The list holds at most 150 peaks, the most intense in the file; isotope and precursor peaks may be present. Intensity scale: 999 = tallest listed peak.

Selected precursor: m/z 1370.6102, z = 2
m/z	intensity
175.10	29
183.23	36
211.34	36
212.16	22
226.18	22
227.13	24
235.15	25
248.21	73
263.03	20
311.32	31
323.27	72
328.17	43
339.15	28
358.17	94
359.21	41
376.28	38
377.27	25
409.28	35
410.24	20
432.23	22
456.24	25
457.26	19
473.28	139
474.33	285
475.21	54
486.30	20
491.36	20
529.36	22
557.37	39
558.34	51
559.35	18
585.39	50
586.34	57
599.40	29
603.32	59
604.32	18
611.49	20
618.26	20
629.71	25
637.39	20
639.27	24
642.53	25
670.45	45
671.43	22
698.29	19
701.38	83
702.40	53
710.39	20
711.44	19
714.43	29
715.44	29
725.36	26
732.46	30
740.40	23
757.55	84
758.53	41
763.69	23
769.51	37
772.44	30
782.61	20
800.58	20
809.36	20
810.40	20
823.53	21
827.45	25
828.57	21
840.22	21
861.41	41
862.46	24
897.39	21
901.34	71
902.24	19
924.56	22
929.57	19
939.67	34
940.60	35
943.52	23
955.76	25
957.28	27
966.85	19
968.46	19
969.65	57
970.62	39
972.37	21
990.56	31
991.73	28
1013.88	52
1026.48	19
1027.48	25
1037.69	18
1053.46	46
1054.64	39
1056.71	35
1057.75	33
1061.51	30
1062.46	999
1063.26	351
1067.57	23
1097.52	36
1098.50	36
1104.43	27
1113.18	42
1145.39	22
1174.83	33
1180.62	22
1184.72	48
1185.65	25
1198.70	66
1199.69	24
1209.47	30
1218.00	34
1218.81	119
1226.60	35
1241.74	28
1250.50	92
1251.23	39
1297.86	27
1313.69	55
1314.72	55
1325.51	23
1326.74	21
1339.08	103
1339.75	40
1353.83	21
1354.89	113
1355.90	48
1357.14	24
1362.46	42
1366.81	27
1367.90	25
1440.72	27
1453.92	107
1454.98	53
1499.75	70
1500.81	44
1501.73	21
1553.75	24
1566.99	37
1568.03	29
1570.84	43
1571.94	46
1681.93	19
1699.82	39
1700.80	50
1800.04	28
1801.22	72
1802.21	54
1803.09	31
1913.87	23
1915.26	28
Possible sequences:
  IGAPLM[Oxidation]DIDVEAGEDHAEEEEPETK: 99%
PTMs: oxidation on M6
Precursor mass error: -0.4 ppm
Intensity explained: 36%
Backbone bonds with an ion: 16 of 24
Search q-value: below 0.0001
From protein: Dihydrolipoamide acetyltransferase component of pyruvate dehydrogenase complex (TGME49_319920, A0A125YJJ9)
Organism: Toxoplasma gondii
Measured neutral mass: 2739.206 Da
Fragment ions:
- 248.21: y2
- 474.33: y4
- 603.32: y5
- 732.46: y6
- 861.41: y7
- 990.56: y8
- 1061.51: y9
- 1198.70: y10
- 1313.69: y11
- 1499.75: y13
- 1570.84: y14
- 1699.82: y15
- 1913.87: y17
- 1250.50: y22²⁺
- 339.15: b4
- 599.40: b6
- 827.45: b8
- 1241.74: b12
- 585.39: y5-H2O
- 586.34: y5-NH3
- 1180.62: y10-H2O
- 1553.75: y14-NH3
- 1062.46: y19-H2O²⁺
- 924.56: b9-H2O
- 311.32: a4
- 475.21: y4 iso1
- 604.32: y5 iso1
- 862.46: y7 iso1
- 1199.69: y10 iso1
- 1500.81: y13 iso1
- 1571.94: y14 iso1
- 1700.80: y15 iso1

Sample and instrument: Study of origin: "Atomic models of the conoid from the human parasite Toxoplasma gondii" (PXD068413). Source species: Toxoplasma gondii. Digestion of the proteins employed trypsin. Instrument used: Orbitrap Eclipse. Fragment masses are of low resolution, good to about 0.5 m/z.